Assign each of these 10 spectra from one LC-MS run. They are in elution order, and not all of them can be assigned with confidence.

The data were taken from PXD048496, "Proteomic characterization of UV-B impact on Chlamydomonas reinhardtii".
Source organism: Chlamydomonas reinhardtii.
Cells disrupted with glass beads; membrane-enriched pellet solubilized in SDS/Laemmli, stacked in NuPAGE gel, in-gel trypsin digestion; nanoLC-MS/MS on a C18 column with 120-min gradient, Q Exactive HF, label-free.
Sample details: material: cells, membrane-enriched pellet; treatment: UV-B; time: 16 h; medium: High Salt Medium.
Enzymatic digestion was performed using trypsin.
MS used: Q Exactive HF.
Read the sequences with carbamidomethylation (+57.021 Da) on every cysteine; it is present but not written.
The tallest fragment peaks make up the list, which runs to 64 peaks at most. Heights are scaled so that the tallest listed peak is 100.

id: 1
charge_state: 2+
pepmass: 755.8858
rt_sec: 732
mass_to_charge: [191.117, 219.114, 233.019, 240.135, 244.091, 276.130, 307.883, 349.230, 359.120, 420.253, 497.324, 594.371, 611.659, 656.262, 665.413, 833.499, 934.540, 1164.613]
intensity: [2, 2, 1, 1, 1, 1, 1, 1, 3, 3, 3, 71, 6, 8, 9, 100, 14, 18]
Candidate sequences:
1) AFQDDTPAAPPPKR (99%)
PTMs: none | Calculated monoisotopic mass: 1509.7576 Da | Cleavages seen: 7 of 13 | Taxon: Chlamydomonas reinhardtii
What each peak is: 191.117 a2, 219.114 b2, 240.135 int PAA, 359.120 int QDD, 497.324 y4, 594.371 y5, 665.413 y6, 833.499 y8, 934.540 y9, 1164.613 y11

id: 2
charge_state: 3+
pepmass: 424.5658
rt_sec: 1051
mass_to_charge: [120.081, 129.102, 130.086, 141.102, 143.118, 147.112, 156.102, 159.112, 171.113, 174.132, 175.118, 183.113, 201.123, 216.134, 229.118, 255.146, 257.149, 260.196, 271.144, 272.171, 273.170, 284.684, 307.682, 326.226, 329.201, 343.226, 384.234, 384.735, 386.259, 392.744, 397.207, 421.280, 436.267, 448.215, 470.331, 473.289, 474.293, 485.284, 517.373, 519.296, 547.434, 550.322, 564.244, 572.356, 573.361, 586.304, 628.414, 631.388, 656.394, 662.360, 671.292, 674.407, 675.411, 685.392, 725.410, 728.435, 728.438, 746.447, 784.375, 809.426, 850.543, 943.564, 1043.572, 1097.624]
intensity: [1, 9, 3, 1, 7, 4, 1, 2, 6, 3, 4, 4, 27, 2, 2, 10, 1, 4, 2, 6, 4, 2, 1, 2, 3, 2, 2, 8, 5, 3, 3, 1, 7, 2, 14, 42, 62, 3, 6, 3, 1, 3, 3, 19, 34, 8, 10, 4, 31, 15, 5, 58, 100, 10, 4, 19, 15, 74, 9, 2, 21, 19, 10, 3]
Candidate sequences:
1) DLGDSKGEPLLK (90%)
PTMs: none | Calculated monoisotopic mass: 1270.6769 Da | Cleavages seen: 7 of 11
What each peak is: 129.102 y1-H2O, 130.086 y1-NH3, 147.112 y1, 201.123 a2, 229.118 b2, 260.196 y2, 384.234 y7-NH3(2+), 392.744 y7(2+), 436.267 y8(2+), 470.331 y4, 656.394 y6, 1043.572 y10

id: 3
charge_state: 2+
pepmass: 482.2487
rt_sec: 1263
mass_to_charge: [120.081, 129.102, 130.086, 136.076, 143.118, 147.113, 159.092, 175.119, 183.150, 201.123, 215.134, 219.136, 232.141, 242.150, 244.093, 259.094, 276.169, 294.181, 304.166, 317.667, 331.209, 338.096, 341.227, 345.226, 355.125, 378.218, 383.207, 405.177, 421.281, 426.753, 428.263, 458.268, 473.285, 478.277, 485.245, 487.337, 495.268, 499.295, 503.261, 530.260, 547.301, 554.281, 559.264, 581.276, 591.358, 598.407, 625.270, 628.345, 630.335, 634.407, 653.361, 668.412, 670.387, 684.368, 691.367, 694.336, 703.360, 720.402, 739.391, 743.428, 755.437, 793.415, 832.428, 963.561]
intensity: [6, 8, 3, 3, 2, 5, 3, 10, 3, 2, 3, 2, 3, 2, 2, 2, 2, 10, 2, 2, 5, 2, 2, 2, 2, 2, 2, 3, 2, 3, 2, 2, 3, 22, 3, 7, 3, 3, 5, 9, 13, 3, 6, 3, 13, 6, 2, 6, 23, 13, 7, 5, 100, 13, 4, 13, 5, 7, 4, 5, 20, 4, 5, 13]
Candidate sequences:
1) ENELFVGR (99%)
PTMs: none | Calculated monoisotopic mass: 962.4821 Da | Cleavages seen: 6 of 7
What each peak is: 120.081 immonium F, 175.119 y1, 232.141 y2, 244.093 b2, 331.209 y3, 355.125 b3-H2O, 478.277 y4, 591.358 y5, 720.402 y6

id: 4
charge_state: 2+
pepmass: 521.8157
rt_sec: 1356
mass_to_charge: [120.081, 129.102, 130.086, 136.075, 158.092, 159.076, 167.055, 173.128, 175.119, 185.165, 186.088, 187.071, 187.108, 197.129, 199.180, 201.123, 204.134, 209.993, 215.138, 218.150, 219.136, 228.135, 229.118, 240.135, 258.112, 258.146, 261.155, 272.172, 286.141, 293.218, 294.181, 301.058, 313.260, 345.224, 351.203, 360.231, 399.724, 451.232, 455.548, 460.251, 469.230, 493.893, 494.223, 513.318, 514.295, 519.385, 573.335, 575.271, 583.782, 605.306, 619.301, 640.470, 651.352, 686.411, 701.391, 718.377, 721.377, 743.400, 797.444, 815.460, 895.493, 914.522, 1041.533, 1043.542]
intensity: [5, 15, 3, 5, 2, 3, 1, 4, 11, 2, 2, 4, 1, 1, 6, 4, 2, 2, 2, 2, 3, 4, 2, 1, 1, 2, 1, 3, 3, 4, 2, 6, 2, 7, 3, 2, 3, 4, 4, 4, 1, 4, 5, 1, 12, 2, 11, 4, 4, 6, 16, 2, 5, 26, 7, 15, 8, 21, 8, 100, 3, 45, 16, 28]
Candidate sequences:
1) KVELLDAVR (99%)
PTMs: none | Calculated monoisotopic mass: 1041.6182 Da | Cleavages seen: 6 of 8 | Taxon: Chlamydomonas reinhardtii
What each peak is: 158.092 y1-NH3, 159.076 int DA-CO, 175.119 y1, 187.071 int DA, 201.123 int VE-CO, 229.118 int VE, 286.141 int DAV, 345.224 y3, 399.724 y7-NH3(2+), 460.251 y4, 573.335 y5, 797.444 y7-H2O, 815.460 y7, 914.522 y8

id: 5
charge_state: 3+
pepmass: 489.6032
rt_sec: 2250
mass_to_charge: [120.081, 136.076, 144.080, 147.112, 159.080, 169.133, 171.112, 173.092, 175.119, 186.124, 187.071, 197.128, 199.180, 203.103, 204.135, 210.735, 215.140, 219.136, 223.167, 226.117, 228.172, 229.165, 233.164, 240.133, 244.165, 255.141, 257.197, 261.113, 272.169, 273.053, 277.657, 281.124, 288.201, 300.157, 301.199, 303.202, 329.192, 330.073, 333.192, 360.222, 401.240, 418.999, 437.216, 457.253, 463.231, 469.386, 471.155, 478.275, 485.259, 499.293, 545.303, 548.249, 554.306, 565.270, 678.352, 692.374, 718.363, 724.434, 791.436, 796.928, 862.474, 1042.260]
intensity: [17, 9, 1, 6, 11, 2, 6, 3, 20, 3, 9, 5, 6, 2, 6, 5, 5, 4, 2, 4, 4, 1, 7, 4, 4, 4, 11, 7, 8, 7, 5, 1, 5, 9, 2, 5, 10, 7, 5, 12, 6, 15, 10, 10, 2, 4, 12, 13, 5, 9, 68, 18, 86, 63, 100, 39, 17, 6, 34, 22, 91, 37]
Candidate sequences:
1) AAQLDSITIPQGPR (90%)
PTMs: none | Calculated monoisotopic mass: 1465.7889 Da | Cleavages seen: 5 of 13 | Taxon: Chlamydomonas reinhardtii
What each peak is: 175.119 y1, 272.169 y2, 277.657 y5(2+), 329.192 y3, 457.253 y4, 554.306 y5
Likely co-fragmented peptide: DALLQFDR (2+, m/z 489.26): 187.071 b2, 300.157 b3, 437.216 y3, 565.270 y4, 862.474 y7

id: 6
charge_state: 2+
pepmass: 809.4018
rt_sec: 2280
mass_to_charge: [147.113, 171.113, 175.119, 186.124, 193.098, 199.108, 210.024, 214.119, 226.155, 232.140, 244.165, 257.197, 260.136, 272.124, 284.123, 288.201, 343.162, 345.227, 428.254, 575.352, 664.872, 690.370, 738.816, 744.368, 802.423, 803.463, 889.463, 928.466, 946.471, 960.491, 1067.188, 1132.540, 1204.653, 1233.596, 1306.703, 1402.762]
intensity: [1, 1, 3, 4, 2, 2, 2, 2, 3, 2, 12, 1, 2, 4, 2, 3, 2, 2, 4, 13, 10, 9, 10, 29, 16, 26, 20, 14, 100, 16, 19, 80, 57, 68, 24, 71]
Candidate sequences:
1) GDVLTWGSGSQGQLGR (99%)
PTMs: none | Calculated monoisotopic mass: 1616.7907 Da | Cleavages seen: 9 of 15 | Taxon: Chlamydomonas reinhardtii
What each peak is: 171.113 int LG, 175.119 y1, 232.140 y2, 272.124 b3, 345.227 y3, 802.423 y8, 889.463 y9, 928.466 y10-H2O, 946.471 y10, 1132.540 y11, 1233.596 y12
Likely co-fragmented peptide: NVPTGSSAVIDSTVLR (2+, m/z 808.44): 214.119 b2, 288.201 y2, 575.352 y5, 803.463 y7, 1204.653 y12, 1402.762 y14

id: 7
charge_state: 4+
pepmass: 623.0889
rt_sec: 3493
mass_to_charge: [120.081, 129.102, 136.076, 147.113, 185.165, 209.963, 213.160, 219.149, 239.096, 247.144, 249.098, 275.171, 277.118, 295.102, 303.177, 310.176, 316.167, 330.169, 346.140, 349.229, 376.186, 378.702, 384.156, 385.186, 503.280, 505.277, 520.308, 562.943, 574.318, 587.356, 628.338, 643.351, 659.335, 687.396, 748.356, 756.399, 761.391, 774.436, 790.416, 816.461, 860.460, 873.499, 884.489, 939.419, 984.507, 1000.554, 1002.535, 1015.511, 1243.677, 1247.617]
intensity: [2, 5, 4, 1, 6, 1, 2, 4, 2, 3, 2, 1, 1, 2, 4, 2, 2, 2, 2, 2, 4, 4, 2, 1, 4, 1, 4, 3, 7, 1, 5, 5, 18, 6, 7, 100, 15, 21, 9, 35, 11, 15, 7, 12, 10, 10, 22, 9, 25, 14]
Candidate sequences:
1) IVSDGTDNHLVLLDLKPAGIDGAR (90%)
PTMs: none | Calculated monoisotopic mass: 2488.3286 Da | Cleavages seen: 5 of 23 | Taxon: Chlamydomonas reinhardtii
What each peak is: 185.165 a2, 213.160 b2, 303.177 y3, 378.702 y8(2+), 756.399 y8, 884.489 y9, 939.419 b9, 1000.554 y19-H2O(2+), 1247.617 b12-NH3

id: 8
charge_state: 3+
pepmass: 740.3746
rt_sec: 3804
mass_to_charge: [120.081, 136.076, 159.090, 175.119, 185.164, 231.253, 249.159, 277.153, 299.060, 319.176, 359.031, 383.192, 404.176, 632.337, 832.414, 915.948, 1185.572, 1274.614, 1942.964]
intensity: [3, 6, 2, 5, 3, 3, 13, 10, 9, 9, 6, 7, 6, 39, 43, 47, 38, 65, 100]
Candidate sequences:
1) LYIQARPMEDGLAEAIESGR (90%)
PTMs: none | Calculated monoisotopic mass: 2218.1052 Da | Cleavages seen: 6 of 19 | Taxon: Chlamydomonas reinhardtii
What each peak is: 136.076 immonium Y, 175.119 y1, 249.159 a2, 277.153 b2, 319.176 y3, 632.337 y6, 832.414 y8, 1274.614 b11, 1942.964 y18

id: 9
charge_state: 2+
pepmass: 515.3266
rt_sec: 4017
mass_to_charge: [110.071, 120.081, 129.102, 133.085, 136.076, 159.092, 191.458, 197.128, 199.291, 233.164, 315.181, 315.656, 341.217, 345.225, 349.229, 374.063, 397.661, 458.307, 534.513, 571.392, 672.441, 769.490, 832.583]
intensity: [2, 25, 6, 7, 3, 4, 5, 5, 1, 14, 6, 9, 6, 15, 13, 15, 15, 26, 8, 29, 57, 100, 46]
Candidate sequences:
1) FLPTLIGIR (99%)
PTMs: none | Calculated monoisotopic mass: 1028.6383 Da | Cleavages seen: 5 of 8 | Taxon: Chlamydomonas reinhardtii
What each peak is: 120.081 immonium F, 233.164 a2, 345.225 y3, 458.307 y4, 571.392 y5, 672.441 y6, 769.490 y7

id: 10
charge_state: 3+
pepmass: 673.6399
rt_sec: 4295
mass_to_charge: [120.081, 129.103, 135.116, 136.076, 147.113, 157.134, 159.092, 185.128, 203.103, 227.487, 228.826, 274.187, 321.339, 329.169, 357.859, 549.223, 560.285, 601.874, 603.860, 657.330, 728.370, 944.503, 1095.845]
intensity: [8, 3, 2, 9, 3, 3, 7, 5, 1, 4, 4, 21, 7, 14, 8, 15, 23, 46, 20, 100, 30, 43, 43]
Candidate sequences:
1) AMYFGGVYDTWAPGGGDVR (60%)
What each peak is: 120.081 immonium F, 136.076 immonium Y, 159.092 immonium W, 274.187 y2, 329.169 y7(2+), 560.285 y6, 657.330 y7, 728.370 y8